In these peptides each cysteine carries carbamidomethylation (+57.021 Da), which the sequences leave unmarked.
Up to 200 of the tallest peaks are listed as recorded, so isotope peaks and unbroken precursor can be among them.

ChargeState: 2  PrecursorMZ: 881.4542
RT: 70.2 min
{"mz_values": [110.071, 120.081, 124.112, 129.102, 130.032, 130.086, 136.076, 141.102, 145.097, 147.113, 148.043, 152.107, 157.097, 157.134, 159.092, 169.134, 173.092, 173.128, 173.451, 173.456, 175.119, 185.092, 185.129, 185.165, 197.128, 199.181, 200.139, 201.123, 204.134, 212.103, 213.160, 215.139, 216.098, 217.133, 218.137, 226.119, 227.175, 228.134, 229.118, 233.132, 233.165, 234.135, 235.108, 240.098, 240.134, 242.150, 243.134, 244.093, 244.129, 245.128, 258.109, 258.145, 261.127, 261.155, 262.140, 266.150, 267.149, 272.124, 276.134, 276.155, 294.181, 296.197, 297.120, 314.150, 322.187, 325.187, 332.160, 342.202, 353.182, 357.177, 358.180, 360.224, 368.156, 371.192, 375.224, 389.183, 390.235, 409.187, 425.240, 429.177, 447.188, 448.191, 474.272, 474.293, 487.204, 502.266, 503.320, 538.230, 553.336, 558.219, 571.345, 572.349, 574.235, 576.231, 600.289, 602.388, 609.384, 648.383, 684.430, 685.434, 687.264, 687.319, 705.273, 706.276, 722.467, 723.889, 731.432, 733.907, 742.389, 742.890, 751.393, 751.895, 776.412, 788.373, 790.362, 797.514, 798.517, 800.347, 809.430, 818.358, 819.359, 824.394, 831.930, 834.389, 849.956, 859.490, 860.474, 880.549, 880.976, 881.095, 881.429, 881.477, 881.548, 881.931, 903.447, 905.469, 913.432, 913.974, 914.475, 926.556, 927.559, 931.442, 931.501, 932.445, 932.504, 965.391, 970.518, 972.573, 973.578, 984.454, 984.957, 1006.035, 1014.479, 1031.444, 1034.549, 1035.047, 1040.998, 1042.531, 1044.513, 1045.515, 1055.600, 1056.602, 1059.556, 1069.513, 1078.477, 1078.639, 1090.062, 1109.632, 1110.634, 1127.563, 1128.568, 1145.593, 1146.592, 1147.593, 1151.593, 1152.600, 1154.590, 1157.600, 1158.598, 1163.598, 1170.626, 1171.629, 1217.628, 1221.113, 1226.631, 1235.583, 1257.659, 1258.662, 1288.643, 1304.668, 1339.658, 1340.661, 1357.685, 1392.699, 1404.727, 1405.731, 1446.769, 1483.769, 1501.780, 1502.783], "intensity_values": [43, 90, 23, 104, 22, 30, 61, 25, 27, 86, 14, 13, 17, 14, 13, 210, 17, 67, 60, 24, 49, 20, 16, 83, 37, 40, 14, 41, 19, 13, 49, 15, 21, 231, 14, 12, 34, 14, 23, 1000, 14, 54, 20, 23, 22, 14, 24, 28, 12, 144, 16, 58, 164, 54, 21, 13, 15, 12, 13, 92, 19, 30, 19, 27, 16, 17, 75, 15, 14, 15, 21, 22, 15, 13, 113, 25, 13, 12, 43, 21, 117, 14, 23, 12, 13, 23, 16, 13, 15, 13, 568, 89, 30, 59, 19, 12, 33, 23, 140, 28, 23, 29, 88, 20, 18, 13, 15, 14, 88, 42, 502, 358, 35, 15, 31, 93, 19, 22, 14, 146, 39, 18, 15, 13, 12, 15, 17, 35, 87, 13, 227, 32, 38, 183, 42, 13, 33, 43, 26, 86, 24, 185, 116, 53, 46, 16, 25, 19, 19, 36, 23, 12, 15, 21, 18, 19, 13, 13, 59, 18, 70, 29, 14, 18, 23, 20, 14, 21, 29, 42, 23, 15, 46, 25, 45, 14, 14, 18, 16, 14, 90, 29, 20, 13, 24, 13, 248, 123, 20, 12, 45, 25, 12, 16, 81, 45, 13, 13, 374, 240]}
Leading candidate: M(ox)IPFSDEELLPVVEK [firm]
Mods: oxidation on M1
Backbone bonds with an ion: 13 of 14
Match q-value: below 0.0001
Measured neutral mass: 1760.894 Da
Order taken from the database: M1-I2
Annotation:
233.132 → a2
571.345 → y5
751.393 → y13^2
1501.780 → y13
751.895 → y13^2 isotope
1257.659 → y11
1502.783 → y13 isotope
217.133 → PF-CO internal
261.127 → b2
245.128 → PF internal
684.430 → y6
1258.662 → y11 isotope
447.188 → PFSD internal
375.224 → y3
129.102 → y1-H2O
797.514 → y7
276.155 → y2
120.081 → F immonium
1170.626 → y10
572.349 → y5 isotope
705.273 → PFSDEE internal
742.389 → y13-H2O^2
147.113 → y1
926.556 → y8
1404.727 → y12
332.160 → PFS internal
1055.600 → y9
576.231 → PFSDE internal
258.145 → y2-H2O
234.135 → a2 isotope
1405.731 → y12 isotope
425.240 → PVVE internal
742.890 → y13-H2O^2 isotope
1127.563 → b10-CH4SO
201.123 → VE-CO internal
199.181 → LL-CO internal
197.128 → b2-CH4SO
227.175 → LL internal
296.197 → PVV internal
130.086 → y1-NH3
1056.602 → y9 isotope
1171.629 → y10 isotope
685.434 → y6 isotope
314.150 → PFS-H2O internal
243.134 → EL internal
927.559 → y8 isotope
1078.477 → b9
229.118 → VE internal
1128.568 → b10-CH4SO isotope
358.180 → b3
235.108 → FS internal
706.276 → PFSDEE internal isotope
294.181 → b3-CH4SO
798.517 → y7 isotope
965.391 → b8
215.139 → EL-CO internal
1014.479 → b9-CH4SO
553.336 → y5-H2O
218.137 → PF-CO internal isotope
448.191 → PFSD internal isotope
1483.769 → y13-H2O
487.204 → DEEL internal
474.293 → y4

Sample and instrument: Species in the dataset: Sulfurospirillum multivorans and Sulfurospirillum cavolei NBRC 109482. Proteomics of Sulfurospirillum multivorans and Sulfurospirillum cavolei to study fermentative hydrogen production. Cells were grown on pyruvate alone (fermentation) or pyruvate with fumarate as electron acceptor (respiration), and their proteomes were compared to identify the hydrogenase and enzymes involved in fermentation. Conditions of this sample: material: cells; extract: crude extract, short SDS gel cleanup. Digestion protease: trypsin. Instrument: Orbitrap Fusion; fragmentation: HCD.